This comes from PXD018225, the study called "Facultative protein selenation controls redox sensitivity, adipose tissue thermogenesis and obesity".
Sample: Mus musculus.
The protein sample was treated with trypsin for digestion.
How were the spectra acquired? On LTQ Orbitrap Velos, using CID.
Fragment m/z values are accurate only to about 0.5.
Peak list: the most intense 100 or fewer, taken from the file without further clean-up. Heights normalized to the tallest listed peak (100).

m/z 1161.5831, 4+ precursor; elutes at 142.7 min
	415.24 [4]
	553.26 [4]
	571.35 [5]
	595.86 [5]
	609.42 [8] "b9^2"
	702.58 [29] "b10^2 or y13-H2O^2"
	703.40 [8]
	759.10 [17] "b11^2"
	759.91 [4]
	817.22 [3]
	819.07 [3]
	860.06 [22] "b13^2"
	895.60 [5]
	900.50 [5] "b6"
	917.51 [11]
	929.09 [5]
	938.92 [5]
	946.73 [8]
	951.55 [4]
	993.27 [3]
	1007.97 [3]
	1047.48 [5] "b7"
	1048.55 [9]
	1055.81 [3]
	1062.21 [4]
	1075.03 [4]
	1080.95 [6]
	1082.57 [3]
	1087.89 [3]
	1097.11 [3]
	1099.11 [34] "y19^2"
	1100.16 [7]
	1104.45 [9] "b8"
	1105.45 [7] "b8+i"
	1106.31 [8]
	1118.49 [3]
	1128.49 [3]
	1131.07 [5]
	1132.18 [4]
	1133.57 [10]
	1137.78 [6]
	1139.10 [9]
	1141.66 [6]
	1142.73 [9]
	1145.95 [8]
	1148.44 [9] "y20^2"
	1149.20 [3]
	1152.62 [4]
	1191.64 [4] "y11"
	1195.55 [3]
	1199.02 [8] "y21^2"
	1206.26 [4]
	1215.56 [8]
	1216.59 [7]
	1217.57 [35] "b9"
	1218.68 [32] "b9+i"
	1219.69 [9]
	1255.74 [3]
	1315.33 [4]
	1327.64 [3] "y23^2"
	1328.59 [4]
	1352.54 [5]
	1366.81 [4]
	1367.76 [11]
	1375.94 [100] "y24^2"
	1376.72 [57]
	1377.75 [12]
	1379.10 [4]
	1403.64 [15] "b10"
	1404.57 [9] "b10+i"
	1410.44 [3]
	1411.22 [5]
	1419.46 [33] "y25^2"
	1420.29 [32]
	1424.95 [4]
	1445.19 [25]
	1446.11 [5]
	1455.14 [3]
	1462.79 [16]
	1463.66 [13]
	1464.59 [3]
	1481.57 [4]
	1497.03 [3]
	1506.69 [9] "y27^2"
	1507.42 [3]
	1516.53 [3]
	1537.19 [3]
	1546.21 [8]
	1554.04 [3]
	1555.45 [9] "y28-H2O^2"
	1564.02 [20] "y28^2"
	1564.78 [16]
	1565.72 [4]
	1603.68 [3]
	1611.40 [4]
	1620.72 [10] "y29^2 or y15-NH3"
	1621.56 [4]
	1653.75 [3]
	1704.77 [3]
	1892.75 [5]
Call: (+229.16)-VQADEQFGIWLDSSSPEQTVPYLWSEETPTTPIGQ(+0.98)AIHR
Reliability: 70%
Not ruled out: none close